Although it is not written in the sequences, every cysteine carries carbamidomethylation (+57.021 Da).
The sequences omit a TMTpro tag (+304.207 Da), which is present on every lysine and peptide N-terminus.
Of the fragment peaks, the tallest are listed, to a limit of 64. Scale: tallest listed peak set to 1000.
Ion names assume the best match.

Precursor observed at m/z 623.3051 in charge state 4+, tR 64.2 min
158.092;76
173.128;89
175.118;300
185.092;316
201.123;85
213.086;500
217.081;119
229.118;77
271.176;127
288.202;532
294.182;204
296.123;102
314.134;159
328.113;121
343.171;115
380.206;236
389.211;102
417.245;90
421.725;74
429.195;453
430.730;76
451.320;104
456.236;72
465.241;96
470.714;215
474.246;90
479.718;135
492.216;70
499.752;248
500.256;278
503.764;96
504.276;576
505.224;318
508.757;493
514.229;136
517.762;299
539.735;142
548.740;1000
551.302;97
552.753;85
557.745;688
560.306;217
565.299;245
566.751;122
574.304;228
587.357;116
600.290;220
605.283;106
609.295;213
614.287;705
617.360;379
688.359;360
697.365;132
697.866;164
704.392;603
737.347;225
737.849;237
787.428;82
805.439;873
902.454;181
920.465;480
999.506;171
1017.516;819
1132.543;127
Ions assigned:
y1 175.118
y2 288.202
y3 417.245
y4 504.276
y5 617.360
y6 704.392
y7 805.439
y8 920.465
y9 1017.516
y10 1132.543
b3 2+ 343.171
b5 2+ 429.195
b6 2+ 479.718
b8 2+ 566.751
b11 2+ 737.347
y1-NH3 158.092
y2-NH3 271.176
y7-H2O 787.428
y8-H2O 902.454
y9-H2O 999.506
y9-H2O 2+ 500.256
b3-H3PO4 587.357
b3-H3PO4 2+ 294.182
b5-H3PO4 2+ 380.206
b6-H3PO4 2+ 430.730
b6-H2O 2+ 470.714
b7-H3PO4 2+ 474.246
b7-H2O 2+ 514.229
b8-H3PO4 2+ 517.762
b8-H2O 2+ 557.745
b9-H3PO4 2+ 574.304
b9-H2O 2+ 614.287
b11-H3PO4 2+ 688.359
internal SL-CO 173.128
internal DP-CO 185.092
internal SL 201.123
internal DP 213.086
internal DT 217.081
internal ID 229.118
internal PDT-H2O 296.123
internal PDT 314.134
internal DPD 328.113
b11 2+ isotope 737.849
ID: RGS[Phospho]GDTSSLIDPDTSLSELR
Conf.: 0.99
PTMs: phosphorylation on S3; Monoisotopic mass: 2489.1971 Da; Mass error: -2.3 ppm; Bond coverage: 14 of 19; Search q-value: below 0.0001; Neutral mass: 2489.191 Da; Residues the ladder does not order: R1-S3, G4-D5

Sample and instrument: The sample was prepared from Homo sapiens. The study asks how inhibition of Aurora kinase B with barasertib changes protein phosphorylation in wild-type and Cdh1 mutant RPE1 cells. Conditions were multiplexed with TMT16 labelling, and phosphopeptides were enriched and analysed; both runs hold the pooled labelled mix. Sample conditions: strain: RPE1; material: cells; tmt mix: wild type and Cdh1 mutant, barasertib and untreated. Enzymatic digestion was performed using trypsin. Fragment spectra were generated by HCD and measured on Orbitrap Eclipse.